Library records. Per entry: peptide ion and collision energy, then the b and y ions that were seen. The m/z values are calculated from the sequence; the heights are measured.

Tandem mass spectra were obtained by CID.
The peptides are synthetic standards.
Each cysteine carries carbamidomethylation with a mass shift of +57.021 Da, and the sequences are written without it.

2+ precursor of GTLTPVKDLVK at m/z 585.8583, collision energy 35
• 246.18;4 (y(2))
• 272.16;3 (b(3))
• 349.22;1 (b(7)(2+))
• 351.23;1 (y(6)(2+))
• 359.27;19 (y(3))
• 373.21;18 (b(4))
• 399.76;23 (y(7)(2+))
• 406.73;3 (b(8)(2+))
• 450.28;27 (y(8)(2+))
• 463.27;3 (b(9)(2+))
• 470.26;6 (b(5))
• 474.29;7 (y(4))
• 506.82;16 (y(9)(2+))
• 512.81;9 (b(10)(2+))
• 557.35;51 (y(10)(2+))
• 569.33;23 (b(6))
• 602.39;6 (y(5))
• 697.42;5 (b(7))
• 701.46;5 (y(6))
• 798.51;100 (y(7))
• 812.45;21 (b(8))
• 899.56;19 (y(8))
• 925.54;11 (b(9))
• 1012.64;3 (y(9))
• 1024.60;31 (b(10))

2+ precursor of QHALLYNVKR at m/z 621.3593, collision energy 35
• 266.12;10 (b(2))
• 337.16;10 (b(3))
• 402.28;10 (y(3))
• 488.80;10 (y(8)(2+))
• 516.33;30 (y(4))
• 534.30;10 (b(9)(2+))
• 557.33;50 (y(9)(2+))
• 563.33;30 (b(5))
• 679.39;90 (y(5))
• 726.39;10 (b(6))
• 792.47;60 (y(6))
• 905.56;50 (y(7))
• 976.59;100 (y(8))
• 1067.60;10 (b(9))

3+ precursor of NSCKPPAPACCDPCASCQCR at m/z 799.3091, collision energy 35
• 335.15;4 (y(2))
• 362.11;7 (b(3))
• 426.71;1 (b(8)(2+))
• 462.22;2 (b(9)(2+))
• 463.21;5 (y(3))
• 471.17;1 (y(7)(2+))
• 490.21;6 (b(4))
• 519.70;74 (y(8)(2+))
• 542.24;2 (b(10)(2+))
• 577.21;8 (y(9)(2+))
• 587.26;1 (b(5))
• 622.25;4 (b(11)(2+))
• 623.24;16 (y(4))
• 657.23;8 (y(10)(2+))
• 679.77;28 (b(12)(2+))
• 710.27;32 (y(5))
• 728.29;3 (b(13)(2+))
• 737.24;23 (y(11)(2+))
• 755.35;58 (b(7))
• 772.76;4 (y(12)(2+))
• 781.31;39 (y(6))
• 821.29;100 (y(13)(2+))
• 843.83;11 (b(15)(2+))
• 856.81;2 (y(14)(2+))
• 887.34;8 (b(16)(2+))
• 905.33;3 (y(15)(2+))
• 923.44;13 (b(9))
• 941.34;7 (y(7))
• 953.86;56 (y(16)(2+))
• 967.36;3 (b(17)(2+))
• 1017.91;16 (y(17)(2+))
• 1031.39;5 (b(18)(2+))
• 1038.39;64 (y(8))
• 1083.47;5 (b(10))
• 1097.92;21 (y(18)(2+))
• 1111.40;4 (b(19)(2+))
• 1153.42;12 (y(9))
• 1243.50;2 (b(11))
• 1313.45;4 (y(10))
• 1358.53;25 (b(12))
• 1473.48;1 (y(11))

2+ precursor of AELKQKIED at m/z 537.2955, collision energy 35
• 201.09;22 (b(2))
• 263.09;5 (y(2))
• 285.67;2 (b(5)(2+))
• 314.17;3 (b(3))
• 376.17;2 (y(3))
• 380.71;8 (y(6)(2+))
• 406.26;6 (b(7)(2+))
• 437.26;100 (y(7)(2+))
• 442.27;4 (b(4))
• 470.78;33 (b(8)(2+))
• 504.27;11 (y(4))
• 570.32;6 (b(5))
• 632.33;13 (y(5))
• 698.42;9 (b(6))
• 760.42;16 (y(6))
• 811.50;23 (b(7))
• 873.50;16 (y(7))
• 940.55;1 (b(8))

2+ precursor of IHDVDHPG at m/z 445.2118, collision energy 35
• 173.09;36 (y(2))
• 251.15;60 (b(2))
• 310.15;10 (y(3))
• 359.17;3 (b(6)(2+))
• 366.18;40 (b(3))
• 388.67;100 (y(7)(2+))
• 407.70;6 (b(7)(2+))
• 425.18;9 (y(4))
• 465.25;7 (b(4))
• 524.25;17 (y(5))
• 580.27;20 (b(5))
• 639.27;83 (y(6))
• 717.33;66 (b(6))
• 814.38;2 (b(7))

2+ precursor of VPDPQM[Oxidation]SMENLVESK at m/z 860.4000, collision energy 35
• 312.16;4 (b(3))
• 363.19;11 (y(3))
• 462.26;9 (y(4))
• 537.27;4 (b(5))
• 575.34;6 (y(5))
• 656.30;4 (y(11)(2+))
• 684.30;6 (b(6))
• 689.38;15 (y(6))
• 704.83;100 (y(12)(2+))
• 762.34;15 (y(13)(2+))
• 771.33;2 (b(7))
• 810.87;70 (y(14)(2+))
• 818.43;11 (y(7))
• 902.37;4 (b(8))
• 949.47;9 (y(8))
• 1031.42;6 (b(9))
• 1036.50;21 (y(9))
• 1145.46;11 (b(10))
• 1183.53;15 (y(10))
• 1258.54;11 (b(11))
• 1357.61;13 (b(12))
• 1408.64;23 (y(12))
• 1486.66;15 (b(13))
• 1523.67;11 (y(13))

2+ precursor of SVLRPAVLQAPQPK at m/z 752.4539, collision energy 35
• 244.17;26 (y(2))
• 300.19;1 (b(3))
• 362.23;3 (b(7)(2+))
• 372.22;3 (y(3))
• 391.23;1 (y(7)(2+))
• 418.77;11 (b(8)(2+))
• 456.29;16 (b(4))
• 469.28;37 (y(4))
• 476.28;3 (y(9)(2+))
• 482.80;4 (b(9)(2+))
• 518.32;9 (b(10)(2+))
• 524.81;4 (y(10)(2+))
• 540.31;16 (y(5))
• 553.35;2 (b(5))
• 566.85;4 (b(11)(2+))
• 602.86;11 (y(11)(2+))
• 624.38;9 (b(6))
• 630.87;8 (b(12)(2+))
• 659.40;15 (y(12)(2+))
• 668.37;8 (y(6))
• 679.40;6 (b(13)(2+))
• 723.45;37 (b(7))
• 781.46;14 (y(7))
• 836.54;15 (b(8))
• 880.53;4 (y(8))
• 951.56;3 (y(9))
• 964.59;31 (b(9))
• 1035.63;100 (b(10))
• 1048.61;35 (y(10))
• 1132.68;6 (b(11))
• 1204.72;3 (y(11))
• 1260.74;97 (b(12))
• 1317.80;2 (y(12))
• 1357.80;3 (b(13))

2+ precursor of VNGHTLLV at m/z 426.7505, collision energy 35
• 214.12;5 (b(2))
• 231.17;20 (y(2))
• 311.67;3 (b(6)(2+))
• 344.25;1 (y(3))
• 368.21;36 (b(7)(2+))
• 377.22;6 (y(7)(2+))
• 408.20;13 (b(4))
• 445.30;1 (y(4))
• 509.25;1 (b(5))
• 622.33;26 (b(6))
• 639.38;13 (y(6))
• 735.41;100 (b(7))
• 753.43;7 (y(7))